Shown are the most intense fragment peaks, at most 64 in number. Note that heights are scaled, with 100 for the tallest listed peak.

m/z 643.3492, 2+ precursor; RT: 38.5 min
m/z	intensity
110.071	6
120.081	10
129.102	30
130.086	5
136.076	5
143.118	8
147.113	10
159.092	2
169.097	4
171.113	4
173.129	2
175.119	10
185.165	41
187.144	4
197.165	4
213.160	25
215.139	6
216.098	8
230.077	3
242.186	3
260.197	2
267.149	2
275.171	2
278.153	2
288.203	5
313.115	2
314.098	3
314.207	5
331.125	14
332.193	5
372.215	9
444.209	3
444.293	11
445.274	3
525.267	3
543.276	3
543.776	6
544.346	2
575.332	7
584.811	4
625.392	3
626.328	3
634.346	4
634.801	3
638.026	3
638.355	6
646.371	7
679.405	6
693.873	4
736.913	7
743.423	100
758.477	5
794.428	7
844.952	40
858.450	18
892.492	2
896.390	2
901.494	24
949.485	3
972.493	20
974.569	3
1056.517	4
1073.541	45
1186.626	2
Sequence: VLTNDPAMGVLR
P(correct): 0.99
Lower-ranked matches: -
Molecular formula: C55H96N16O17S
Calculated mass: 1284.6860 Da
Share of listed intensity explained: 60%
Bond coverage: 10 of 11
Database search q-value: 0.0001
Protein match: Urocanate hydratase (hutU, A0ABY3GX94)
Protein's organism: Streptomyces albidoflavus
Observed mass: 1284.684 Da
Residues whose order the peaks leave open: G9-V10
Annotated peaks: 169.097 = int PA; 175.119 = y1; 185.165 = a2; 187.144 = int LT-CO; 213.160 = b2; 215.139 = int LT; 216.098 = int TN; 230.077 = int ND; 288.203 = y2; 313.115 = int TND-H2O; 314.207 = b3; 331.125 = int TND; 372.215 = y7²⁺; 444.209 = int LTND; 444.293 = y4; 525.267 = b5-H2O; 543.276 = b5; 575.332 = y5; 584.811 = y11-H2O²⁺; 634.346 = precursor-H2O²⁺; 646.371 = y6; 743.423 = y7; 858.450 = y8; 972.493 = y9; 1056.517 = y10-NH3; 1073.541 = y10; 1186.626 = y11

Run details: The proteins underwent trypsin digestion. The fragmentation method was HCD, and the measurements were made on Orbitrap Exploris 480.